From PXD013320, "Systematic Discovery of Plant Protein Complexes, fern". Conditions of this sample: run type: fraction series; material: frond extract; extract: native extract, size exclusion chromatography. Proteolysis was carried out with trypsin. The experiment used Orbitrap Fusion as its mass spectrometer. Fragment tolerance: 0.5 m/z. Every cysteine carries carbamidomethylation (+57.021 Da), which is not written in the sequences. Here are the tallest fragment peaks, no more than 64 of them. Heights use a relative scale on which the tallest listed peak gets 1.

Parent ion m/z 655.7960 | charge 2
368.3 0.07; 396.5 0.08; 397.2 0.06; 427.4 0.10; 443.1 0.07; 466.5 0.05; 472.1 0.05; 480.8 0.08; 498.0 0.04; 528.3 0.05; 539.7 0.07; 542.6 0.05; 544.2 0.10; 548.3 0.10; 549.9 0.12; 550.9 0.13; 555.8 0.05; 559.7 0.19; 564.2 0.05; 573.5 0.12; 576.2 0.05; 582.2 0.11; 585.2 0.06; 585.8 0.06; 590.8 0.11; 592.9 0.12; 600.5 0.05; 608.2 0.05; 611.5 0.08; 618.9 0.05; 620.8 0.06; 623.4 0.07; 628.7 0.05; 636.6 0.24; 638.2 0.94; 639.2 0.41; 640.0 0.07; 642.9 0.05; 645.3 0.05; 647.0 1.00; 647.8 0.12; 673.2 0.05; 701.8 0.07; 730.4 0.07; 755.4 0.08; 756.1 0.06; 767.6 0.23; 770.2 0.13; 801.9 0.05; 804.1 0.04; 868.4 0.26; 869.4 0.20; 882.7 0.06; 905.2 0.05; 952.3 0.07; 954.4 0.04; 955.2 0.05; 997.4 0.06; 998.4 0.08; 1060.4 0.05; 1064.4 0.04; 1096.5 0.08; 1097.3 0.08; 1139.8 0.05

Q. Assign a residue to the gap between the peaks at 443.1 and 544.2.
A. The observed gap, 101.1, agrees with the residue mass of threonine (T), 101.0.

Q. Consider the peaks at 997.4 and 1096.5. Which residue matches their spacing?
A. A gap of 99.1 fits valine (V), residue mass 99.1.

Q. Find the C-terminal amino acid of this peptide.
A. That is arginine (R).

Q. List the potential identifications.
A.
1. VDVETEGDGAYR - 99%

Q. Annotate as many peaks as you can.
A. 443.1: b4, 544.2: b5, 564.2: y5-NH3, 638.2: y6, 639.2: y6 isotope, 647.0: parent-H2O 2+, 673.2: b6, 730.4: b7, 868.4: y8, 997.4: y9, 1096.5: y10

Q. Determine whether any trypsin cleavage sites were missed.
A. Missed cleavages: none.

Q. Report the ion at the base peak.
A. For m/z 647.0, the assignment is parent-H2O 2+: the whole peptide after loss of water.